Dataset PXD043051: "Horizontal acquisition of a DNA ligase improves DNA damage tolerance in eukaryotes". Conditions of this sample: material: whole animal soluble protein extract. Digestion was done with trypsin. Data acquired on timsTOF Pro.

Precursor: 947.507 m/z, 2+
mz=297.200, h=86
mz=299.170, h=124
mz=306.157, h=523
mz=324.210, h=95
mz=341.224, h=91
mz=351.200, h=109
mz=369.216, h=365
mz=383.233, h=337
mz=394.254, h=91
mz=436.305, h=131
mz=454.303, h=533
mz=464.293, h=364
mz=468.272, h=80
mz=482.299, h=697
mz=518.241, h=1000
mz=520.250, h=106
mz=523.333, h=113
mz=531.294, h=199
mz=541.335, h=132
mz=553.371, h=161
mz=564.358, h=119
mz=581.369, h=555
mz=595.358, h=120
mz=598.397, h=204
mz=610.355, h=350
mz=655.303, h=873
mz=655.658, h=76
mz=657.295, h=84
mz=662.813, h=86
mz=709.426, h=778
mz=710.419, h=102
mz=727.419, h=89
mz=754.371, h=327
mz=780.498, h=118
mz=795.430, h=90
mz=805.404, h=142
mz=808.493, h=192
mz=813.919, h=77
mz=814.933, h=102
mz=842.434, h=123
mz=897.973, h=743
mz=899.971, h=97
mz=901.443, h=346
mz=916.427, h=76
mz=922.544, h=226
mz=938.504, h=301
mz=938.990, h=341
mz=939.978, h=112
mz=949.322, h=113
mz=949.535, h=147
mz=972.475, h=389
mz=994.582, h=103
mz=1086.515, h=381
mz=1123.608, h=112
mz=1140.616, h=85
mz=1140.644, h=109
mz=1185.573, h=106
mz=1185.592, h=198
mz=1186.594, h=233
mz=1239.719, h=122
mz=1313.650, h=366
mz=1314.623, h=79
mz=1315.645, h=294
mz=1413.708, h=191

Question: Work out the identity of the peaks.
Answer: 306.157 -> y2+ +MR, 518.241 -> y4+ +PD, 655.303 -> y5+ +H, 754.371 -> y6+ +V, 901.443 -> y7+ +F, 972.475 -> y8+ +A, 1086.515 -> y9+ +N, 1185.592 -> y10+ +V, 1313.650 -> y11+ +Q, 813.919 -> y14++ +TLV, 897.973 -> y16++ +PA, 369.216 -> b4+, 482.299 -> b5+ +L, 581.369 -> b6+ +V, 709.426 -> b7+ +Q, 808.493 -> b8+ +V, 922.544 -> b9+ +N, 1140.644 -> b11+ +AF, 1239.719 -> b12+ +V, 805.404 -> y14-NH3++, 351.200 -> b4-H2O+, 464.293 -> b5-H2O+, 1123.608 -> b11-NH3+, 454.303 -> a5+, 553.371 -> a6+, 780.498 -> a8+, 938.504 -> parent-H2O++, 938.990 -> parent-NH3++, 383.233 -> internal PATL, 610.355 -> internal PATLVQ, 1186.594 -> y10+ iso1

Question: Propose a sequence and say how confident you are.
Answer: VPATLVQVNAFVHPDMR (99%)

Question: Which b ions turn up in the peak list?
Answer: b4, b5, b6, b7, b8, b9, b11 and b12.